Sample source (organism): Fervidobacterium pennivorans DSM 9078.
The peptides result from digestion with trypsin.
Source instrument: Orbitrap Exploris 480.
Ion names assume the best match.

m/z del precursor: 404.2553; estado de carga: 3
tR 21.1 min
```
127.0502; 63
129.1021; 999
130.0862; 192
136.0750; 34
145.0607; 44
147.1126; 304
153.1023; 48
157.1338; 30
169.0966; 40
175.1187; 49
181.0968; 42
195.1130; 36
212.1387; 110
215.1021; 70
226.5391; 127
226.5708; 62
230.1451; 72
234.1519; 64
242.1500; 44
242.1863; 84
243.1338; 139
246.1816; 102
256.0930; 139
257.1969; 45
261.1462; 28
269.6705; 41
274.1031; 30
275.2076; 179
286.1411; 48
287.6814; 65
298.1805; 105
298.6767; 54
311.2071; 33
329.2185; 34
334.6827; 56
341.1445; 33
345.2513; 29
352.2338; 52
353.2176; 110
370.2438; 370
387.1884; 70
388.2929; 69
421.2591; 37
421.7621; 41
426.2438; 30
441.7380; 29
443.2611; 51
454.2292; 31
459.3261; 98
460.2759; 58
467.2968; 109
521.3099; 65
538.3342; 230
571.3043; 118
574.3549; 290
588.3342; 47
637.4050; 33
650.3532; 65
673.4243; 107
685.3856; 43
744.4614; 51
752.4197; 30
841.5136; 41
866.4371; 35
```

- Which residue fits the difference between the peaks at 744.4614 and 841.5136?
  The gap is 97.0522, which matches proline (P), residue mass 97.0528.

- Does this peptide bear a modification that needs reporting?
  No, nothing to report.

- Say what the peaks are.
  147.11 (y1 +K); 275.21 (y2 +K); 388.29 (y3 +I); 459.33 (y4 +A); 574.35 (y5 +D); 287.68 (y5^2); 673.42 (y6 +V); 744.46 (y7 +A); 841.51 (y8 +P); 421.26 (y8^2); 242.19 (b2 +KL); 370.24 (b3 +Q); 467.30 (b4 +P); 234.15 (b4^2); 538.33 (b5 +A); 269.67 (b5^2); 637.41 (b6 +V); 129.10 (y1-H2O); 130.09 (y1-NH3); 257.20 (y2-H2O); 352.23 (b3-H2O); 353.22 (b3-NH3); 521.31 (b5-NH3); 169.10 (int(PA)); 215.10 (int(VD)); 242.15 (int(LQ)); 286.14 (int(AVD)); 454.23 (int(PAVDA))

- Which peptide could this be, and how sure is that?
  1) KLQPAVDAIKK (prob. 99%)

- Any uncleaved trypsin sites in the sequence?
  The sequence shows 2: after K1 and K10.

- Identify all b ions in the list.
  b2, b3, b4, b5 and b6.

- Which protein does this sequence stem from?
  Membrane protein insertase YidC (yidC, H9UCU1), residues 281 to 291.